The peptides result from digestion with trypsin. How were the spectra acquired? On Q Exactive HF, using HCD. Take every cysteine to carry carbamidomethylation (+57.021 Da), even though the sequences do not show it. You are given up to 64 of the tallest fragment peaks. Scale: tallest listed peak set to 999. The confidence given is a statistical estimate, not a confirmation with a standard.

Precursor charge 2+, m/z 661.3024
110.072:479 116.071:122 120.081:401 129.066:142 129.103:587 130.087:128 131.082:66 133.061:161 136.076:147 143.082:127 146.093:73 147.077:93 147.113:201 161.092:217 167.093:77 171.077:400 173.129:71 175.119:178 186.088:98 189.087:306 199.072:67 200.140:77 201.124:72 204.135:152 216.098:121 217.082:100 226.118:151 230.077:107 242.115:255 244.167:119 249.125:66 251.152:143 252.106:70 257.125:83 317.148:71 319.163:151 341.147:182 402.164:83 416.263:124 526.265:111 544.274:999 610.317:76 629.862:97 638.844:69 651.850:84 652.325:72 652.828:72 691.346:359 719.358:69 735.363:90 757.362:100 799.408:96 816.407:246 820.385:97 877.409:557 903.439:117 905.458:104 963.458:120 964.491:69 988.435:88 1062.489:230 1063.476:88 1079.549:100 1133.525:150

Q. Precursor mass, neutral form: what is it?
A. 1320.590 Da; that is (m/z − 1.00728) times 2.

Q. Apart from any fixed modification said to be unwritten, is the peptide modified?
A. No, nothing to report.

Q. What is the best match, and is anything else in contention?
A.
1. STAGQGEFPQDGK - secure

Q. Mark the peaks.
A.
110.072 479 ?
116.071 122 ?
120.081 401 immonium F
129.066 142 internal AG
129.103 587 y(1)-H2O
130.087 128 y(1)-NH3
131.082 66 ?
133.061 161 ?
136.076 147 ?
143.082 127 ?
146.093 73 ?
147.077 93 ?
147.113 201 y(1)
161.092 217 a(2)
167.093 77 ?
171.077 400 b(2)-H2O
173.129 71 ?
175.119 178 ?
186.088 98 internal GQ
189.087 306 b(2)
199.072 67 ?
200.140 77 ?
201.124 72 ?
204.135 152 y(2)
216.098 121 ?
217.082 100 ?
226.118 151 internal PQ
230.077 107 ?
242.115 255 b(3)-H2O
244.167 119 ?
249.125 66 ?
251.152 143 ?
252.106 70 ?
257.125 83 internal AGQ
317.148 71 b(4)
319.163 151 y(3)
341.147 182 internal PQD
402.164 83 ?
416.263 124 ?
526.265 111 y(5)-H2O
544.274 999 y(5)
610.317 76 ?
629.862 97 ?
638.844 69 ?
651.850 84 ?
652.325 72 ?
652.828 72 ?
691.346 359 y(6)
719.358 69 ?
735.363 90 ?
757.362 100 ?
799.408 96 ?
816.407 246 ?
820.385 97 y(7)
877.409 557 y(8)
903.439 117 ?
905.458 104 ?
963.458 120 ?
964.491 69 ?
988.435 88 y(9)-NH3
1062.489 230 y(10)
1063.476 88 ?
1079.549 100 ?
1133.525 150 y(11)